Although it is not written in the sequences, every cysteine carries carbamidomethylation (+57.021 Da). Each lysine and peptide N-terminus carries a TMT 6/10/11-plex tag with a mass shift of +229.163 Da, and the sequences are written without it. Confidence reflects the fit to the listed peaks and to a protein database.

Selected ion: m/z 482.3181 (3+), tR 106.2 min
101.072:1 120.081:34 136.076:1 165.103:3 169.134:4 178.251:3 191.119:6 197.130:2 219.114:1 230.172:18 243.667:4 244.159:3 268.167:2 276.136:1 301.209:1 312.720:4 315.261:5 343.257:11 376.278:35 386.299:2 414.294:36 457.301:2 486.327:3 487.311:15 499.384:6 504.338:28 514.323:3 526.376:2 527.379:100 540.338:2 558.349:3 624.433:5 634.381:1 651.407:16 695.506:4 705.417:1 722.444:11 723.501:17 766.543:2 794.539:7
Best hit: IALPVAFQK
ID confidence: 0.99
PTMs: only the fixed ones; Calculated monoisotopic mass: 1443.9219 Da; Backbone bonds with an ion: 8 of 8; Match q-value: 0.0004; Protein: Adenine DNA glycosylase (Dhaf_4428, B8FVN1); Location: 386-394; Protein's organism: Desulfitobacterium hafniense; Precursor neutral mass: 1443.932 Da; Order taken from the database: none
Annotation:
m/z 101.072: imm Q
m/z 120.081: imm F
m/z 169.134: internal PV-CO
m/z 191.119: internal AF-CO
m/z 197.130: internal PV
m/z 219.114: internal AF
m/z 230.172: whole tag
m/z 244.159: y(2)-NH3^2+
m/z 268.167: internal PVA
m/z 276.136: internal FQ
m/z 315.261: a(1)
m/z 343.257: b(1)
m/z 376.278: y(1)
m/z 386.299: a(2)
m/z 414.294: b(2)
m/z 486.327: y(2)-H2O
m/z 487.311: y(2)-NH3
m/z 499.384: a(3)
m/z 504.338: y(2)
m/z 527.379: b(3)
m/z 624.433: b(4)
m/z 634.381: y(3)-NH3
m/z 651.407: y(3)
m/z 695.506: a(5)
m/z 705.417: y(4)-NH3
m/z 722.444: y(4)
m/z 723.501: b(5)
m/z 766.543: a(6)
m/z 794.539: b(6)

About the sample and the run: Organism: Desulfitobacterium hafniense DCB-2. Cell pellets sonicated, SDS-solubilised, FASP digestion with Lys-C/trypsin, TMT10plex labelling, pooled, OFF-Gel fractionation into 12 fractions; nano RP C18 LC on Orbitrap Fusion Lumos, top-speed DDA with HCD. Proteins were cut into peptides with trypsin. Measured on Orbitrap Fusion Lumos (HCD).